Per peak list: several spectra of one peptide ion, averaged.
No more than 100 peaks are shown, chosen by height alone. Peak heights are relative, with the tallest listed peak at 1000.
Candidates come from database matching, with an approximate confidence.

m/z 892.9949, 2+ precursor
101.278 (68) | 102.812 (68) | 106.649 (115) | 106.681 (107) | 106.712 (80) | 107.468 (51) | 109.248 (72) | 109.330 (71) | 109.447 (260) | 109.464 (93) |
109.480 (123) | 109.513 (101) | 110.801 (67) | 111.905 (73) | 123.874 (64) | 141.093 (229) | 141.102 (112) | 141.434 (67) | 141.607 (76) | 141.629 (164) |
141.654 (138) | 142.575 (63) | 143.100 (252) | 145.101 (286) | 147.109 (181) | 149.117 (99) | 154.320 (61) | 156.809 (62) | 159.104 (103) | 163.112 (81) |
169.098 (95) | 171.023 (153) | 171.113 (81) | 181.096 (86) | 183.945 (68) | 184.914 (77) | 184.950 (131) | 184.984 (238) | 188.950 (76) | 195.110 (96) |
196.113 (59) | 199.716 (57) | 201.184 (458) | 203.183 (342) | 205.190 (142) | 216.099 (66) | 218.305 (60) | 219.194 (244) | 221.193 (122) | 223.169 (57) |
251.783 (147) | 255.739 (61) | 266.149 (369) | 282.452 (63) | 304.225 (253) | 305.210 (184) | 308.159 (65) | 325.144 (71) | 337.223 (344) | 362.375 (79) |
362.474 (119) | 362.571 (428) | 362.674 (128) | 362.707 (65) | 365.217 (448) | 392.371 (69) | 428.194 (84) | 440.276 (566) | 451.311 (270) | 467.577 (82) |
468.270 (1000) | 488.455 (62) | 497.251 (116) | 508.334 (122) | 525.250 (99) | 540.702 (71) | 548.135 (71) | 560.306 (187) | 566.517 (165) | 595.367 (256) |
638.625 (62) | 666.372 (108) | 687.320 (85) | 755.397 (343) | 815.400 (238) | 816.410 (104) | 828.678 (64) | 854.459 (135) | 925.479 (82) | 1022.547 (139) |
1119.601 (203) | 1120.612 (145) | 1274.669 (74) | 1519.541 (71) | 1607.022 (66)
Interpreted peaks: 451.311 [y1 +K[iTRAQ8plex]]; 508.334 [y2 +G]; 595.367 [y3 +S]; 755.397 [y4 +C[Carbamidomethyl]]; 854.459 [y5 +V]; 1022.547 [y7 +PA]; 1119.601 [y8 +P]; 560.306 [y8(2+)]; 468.270 [b1 +[iTRAQ8plex]-Y]; 666.372 [b3 +PT]; 440.276 [a1]; 266.149 [int(PPA)]; 365.217 [int(PPAV)]; 428.194 [int(PAVC[Carbamidomethyl])]; 525.250 [int(PPAVC[Carbamidomethyl])]; 305.210 [whole tag]; 1120.612 [y8+i]
Best candidate: [iTRAQ8plex]-YPTPPAVC[Carbamidomethyl]SGK[iTRAQ8plex]
Probability: 0.99
Modifications: an iTRAQ 8-plex tag on the N-terminus, carbamidomethylation on C8 and an iTRAQ 8-plex tag on K11
Source protein: Catalase-2 (CAT2, P25819)
Position in protein: 406-416
Species: Arabidopsis thaliana
Stretches of unproven order: P2-T3, P5-A6

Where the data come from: Species of origin: Arabidopsis thaliana. MS2 fragmentation method: HCD.